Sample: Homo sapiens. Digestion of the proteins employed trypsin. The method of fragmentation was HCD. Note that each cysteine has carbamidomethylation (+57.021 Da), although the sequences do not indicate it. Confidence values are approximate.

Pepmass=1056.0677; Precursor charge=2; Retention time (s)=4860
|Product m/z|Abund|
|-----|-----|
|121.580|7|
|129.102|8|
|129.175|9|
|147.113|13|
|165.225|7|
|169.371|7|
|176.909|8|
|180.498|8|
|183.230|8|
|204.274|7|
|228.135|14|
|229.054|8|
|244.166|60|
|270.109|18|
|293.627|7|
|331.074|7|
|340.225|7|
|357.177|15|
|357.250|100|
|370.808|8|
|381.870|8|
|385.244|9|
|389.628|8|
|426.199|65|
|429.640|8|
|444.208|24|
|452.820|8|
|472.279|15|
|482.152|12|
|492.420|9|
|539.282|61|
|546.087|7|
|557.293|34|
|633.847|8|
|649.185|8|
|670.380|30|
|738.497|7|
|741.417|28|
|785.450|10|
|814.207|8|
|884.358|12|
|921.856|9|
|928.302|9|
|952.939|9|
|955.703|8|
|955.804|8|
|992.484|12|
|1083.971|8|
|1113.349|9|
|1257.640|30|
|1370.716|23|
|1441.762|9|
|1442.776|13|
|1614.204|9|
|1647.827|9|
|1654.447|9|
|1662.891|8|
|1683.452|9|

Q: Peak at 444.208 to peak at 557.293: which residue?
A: The residue mass of leucine or isoleucine (L/I) is 113.084, which matches the gap of 113.085.

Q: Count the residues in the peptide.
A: It contains 19 residues.

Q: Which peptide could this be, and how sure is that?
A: [+43.0058]-LAESLLALSQQEELADLPK (near certain)

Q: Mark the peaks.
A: 129.102 = a1, 147.113 = y1, 228.135 = b2, 244.166 = y2, 340.225 = y3-17, 357.177 = b3, 357.250 = y3, 385.244 = internal SLLA, 426.199 = b4-18, 444.208 = b4, 472.279 = y4, 539.282 = b5-18, 557.293 = b5, 670.380 = b6, 741.417 = b7, 785.450 = y7, 1257.640 = y11, 1370.716 = y12, 1441.762 = y13, 1442.776 = y13 iso1

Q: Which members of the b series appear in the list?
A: b2, b3, b4, b5, b6 and b7.